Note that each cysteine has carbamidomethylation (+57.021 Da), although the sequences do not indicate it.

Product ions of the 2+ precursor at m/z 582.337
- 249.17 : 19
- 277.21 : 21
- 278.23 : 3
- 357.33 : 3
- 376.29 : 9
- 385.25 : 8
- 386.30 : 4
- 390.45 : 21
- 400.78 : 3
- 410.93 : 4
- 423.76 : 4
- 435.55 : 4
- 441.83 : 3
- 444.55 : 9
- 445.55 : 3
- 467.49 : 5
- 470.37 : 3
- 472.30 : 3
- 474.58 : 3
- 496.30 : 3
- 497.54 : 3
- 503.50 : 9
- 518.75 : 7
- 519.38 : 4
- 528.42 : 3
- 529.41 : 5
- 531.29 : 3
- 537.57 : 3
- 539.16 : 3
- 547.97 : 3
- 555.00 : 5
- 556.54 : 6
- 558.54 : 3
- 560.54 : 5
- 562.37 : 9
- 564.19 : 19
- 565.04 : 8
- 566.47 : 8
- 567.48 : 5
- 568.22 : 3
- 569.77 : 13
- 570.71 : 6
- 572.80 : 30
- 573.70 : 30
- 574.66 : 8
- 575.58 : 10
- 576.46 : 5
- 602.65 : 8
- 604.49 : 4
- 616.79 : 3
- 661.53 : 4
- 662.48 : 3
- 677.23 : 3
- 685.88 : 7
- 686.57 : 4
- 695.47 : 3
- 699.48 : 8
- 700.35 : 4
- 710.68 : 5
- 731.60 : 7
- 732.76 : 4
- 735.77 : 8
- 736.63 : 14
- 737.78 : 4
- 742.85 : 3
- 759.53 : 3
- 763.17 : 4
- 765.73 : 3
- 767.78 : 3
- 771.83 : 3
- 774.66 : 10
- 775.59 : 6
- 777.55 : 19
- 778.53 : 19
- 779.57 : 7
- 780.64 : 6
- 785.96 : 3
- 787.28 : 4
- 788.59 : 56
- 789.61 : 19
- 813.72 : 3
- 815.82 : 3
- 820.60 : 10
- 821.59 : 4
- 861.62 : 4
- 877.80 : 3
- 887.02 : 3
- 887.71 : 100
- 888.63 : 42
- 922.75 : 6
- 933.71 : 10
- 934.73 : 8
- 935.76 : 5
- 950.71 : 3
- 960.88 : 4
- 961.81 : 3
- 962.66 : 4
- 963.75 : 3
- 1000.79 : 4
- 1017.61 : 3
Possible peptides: {"YLVGEVISVGK": "99%"}
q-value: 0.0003; Protein: 10 kDa chaperonin (SELMODRAFT_132827, D8T688); Residues: 37-47; Protein's organism: Selaginella moellendorffii; Precursor neutral mass: 1162.659 Da
Identified fragments: 390.45 = y4; 503.50 = y5; 602.65 = y6; 731.60 = y7; 788.59 = y8; 887.71 = y9; 444.55 = y9++; 1000.79 = y10; 277.21 = b2; 376.29 = b3; 562.37 = b5; 661.53 = b6; 774.66 = b7; 861.62 = b8; 249.17 = a2; 732.76 = y7 isotope; 775.59 = b7 isotope; 789.61 = y8 isotope; 888.63 = y9 isotope

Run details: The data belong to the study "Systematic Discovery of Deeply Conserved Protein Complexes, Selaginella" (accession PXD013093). The sample analysed here came from Selaginella moellendorffii. Proteins were digested with trypsin. Recorded on Orbitrap Fusion Lumos. Fragment m/z values are accurate only to about 0.5.